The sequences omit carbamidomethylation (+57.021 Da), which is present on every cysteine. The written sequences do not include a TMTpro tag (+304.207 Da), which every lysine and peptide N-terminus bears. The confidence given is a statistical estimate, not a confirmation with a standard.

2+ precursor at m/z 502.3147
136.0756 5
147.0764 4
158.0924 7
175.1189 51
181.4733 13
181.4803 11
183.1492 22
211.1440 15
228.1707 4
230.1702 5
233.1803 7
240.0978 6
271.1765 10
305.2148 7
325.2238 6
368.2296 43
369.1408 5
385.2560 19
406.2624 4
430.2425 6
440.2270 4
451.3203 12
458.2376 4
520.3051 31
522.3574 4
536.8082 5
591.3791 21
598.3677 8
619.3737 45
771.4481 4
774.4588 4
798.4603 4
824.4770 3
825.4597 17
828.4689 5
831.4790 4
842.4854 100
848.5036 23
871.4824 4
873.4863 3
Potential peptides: {"TGGVPIR": "confident"}
Mods: only the fixed ones
Bonds covered: 5 of 6
Precursor neutral mass: 1002.615 Da
Order not shown by the fragments: P5-I6
Fragment matches:
* 158.0924 = y1-NH3+
* 175.1189 = y1+
* 271.1765 = y5++
* 305.2148 = intact tag
* 368.2296 = y3-NH3+
* 385.2560 = y3+
* 406.2624 = b1+
* 520.3051 = b3+
* 591.3791 = a4+
* 598.3677 = y6+
* 619.3737 = b4+

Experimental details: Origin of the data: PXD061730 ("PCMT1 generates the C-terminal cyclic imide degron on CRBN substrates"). Species in the dataset: Homo sapiens and Mus musculus. Urea lysis, reduction and alkylation, methanol-chloroform precipitation, Lys-C/trypsin digestion, TMTpro 16-plex labelling, high-pH reverse-phase fractionation into 20 pooled fractions, LC-MS/MS on an Orbitrap Eclipse. Conditions of this sample: run type: fraction series; material: hippocampus; tmt channels: wild type and Crbn knockout mice (4 each); fraction: 7. Enzymatic digestion was performed using trypsin. Which instrument and fragmentation? Orbitrap Eclipse and HCD.